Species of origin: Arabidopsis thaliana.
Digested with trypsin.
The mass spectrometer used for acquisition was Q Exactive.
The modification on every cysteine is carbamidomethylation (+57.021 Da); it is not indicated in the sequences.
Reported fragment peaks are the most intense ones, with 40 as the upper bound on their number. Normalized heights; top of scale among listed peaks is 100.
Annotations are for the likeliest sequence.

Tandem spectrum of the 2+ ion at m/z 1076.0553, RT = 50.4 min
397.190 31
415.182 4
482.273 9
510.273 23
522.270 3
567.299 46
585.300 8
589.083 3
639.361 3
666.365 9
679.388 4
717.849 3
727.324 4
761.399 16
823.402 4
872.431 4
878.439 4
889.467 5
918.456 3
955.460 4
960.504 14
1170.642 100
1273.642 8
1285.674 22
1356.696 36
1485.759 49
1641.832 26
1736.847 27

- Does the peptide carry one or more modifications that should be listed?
  Yes. What should be reported: cyclisation to pyroglutamate on the N-terminus.

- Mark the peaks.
  761.399 (y7) | 889.467 (y8) | 960.504 (y9) | 1170.642 (y11) | 1285.674 (y12) | 1356.696 (y13) | 1485.759 (y14) | 1641.832 (y16) | 397.190 (b3) | 510.273 (b4) | 567.299 (b5) | 666.365 (b6) | 872.431 (y8-NH3) | 415.182 (internal VEAD)

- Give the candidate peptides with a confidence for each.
  [-17.0265]-QVWLGVEADPLAQSDDLLAK [99%]

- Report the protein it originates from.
  Protein RETICULATA-RELATED 1, chloroplastic (AN1_LOCUS23219, A0A654G4D5), residues 442 to 461 (not unique: other genes encoding it, 5).

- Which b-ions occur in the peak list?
  b3, b4, b5 and b6.

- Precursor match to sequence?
  The calculated m/z is 1076.0521, so the error is +3.0 ppm.

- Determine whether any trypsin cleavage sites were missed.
  Missed cleavages: none.